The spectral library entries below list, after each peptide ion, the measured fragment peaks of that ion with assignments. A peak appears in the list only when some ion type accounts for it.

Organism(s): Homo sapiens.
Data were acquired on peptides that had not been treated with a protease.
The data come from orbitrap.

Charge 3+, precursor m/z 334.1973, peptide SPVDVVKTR
70.066 51 immonium P
72.082 36 immonium V
74.061 9 immonium T
84.081 6 immonium K-NH3
112.087 2 immonium R-NH3
157.097 11 a(2)
167.082 2 b(2)-H2O
169.134 15 PV-CO internal
175.119 7 y(1)
185.092 4 b(2)
187.108 13 VD-CO internal
194.122 2 y(3)-NH3++
197.129 6 PV internal
215.103 4 VD internal
276.167 10 y(2)
312.156 10 PVD internal
314.171 3 VDV internal
399.187 3 b(4)
404.262 22 y(3)
411.224 7 PVDV internal
486.301 1 y(4)-NH3
503.331 24 y(4)
602.398 18 y(5)
717.426 51 y(6)
816.498 35 y(7)
913.547 100 y(8)
Assignment confidence: 0.99

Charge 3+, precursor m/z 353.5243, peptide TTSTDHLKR
74.059 60 a(1)
84.081 7 immonium K-NH3
86.097 7 immonium L/I
110.072 31 immonium H
112.087 6 immonium R-NH3
158.093 1 y(1)-NH3
161.093 14 TS-CO internal
171.076 7 TS-H2O internal
175.107 16 a(2)
175.122 36 y(1)
185.093 2 b(2)-H2O
189.088 13 TS internal
203.102 13 b(2)
303.215 18 y(2)
385.220 22 y(6)++
416.301 18 y(3)
441.175 4 STDH internal
553.358 73 y(4)
668.386 43 y(5)
751.422 16 y(6)-H2O
769.428 10 y(6)
838.455 23 y(7)-H2O
856.465 100 y(7)
939.503 10 y(8)-H2O
957.515 32 y(8)
Assignment confidence: 0.99

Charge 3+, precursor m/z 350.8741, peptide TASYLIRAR
74.059 18 a(1)
86.097 4 immonium L/I
112.088 2 immonium R-NH3
136.076 6 immonium Y
145.097 31 a(2)
173.092 8 b(2)
175.120 5 y(1)
223.108 13 SY-CO internal
246.156 2 y(2)
251.104 4 SY internal
258.174 1 y(4)++
314.717 3 y(5)++
364.185 2 SYL internal
385.232 3 y(3)-NH3
498.315 8 y(4)-NH3
515.341 2 y(4)
611.402 10 y(5)-NH3
628.430 2 y(5)
774.460 2 y(6)-NH3
791.489 12 y(6)
878.522 100 y(7)
931.548 7 y(8)-H2O
949.560 49 y(8)
Assignment confidence: 0.99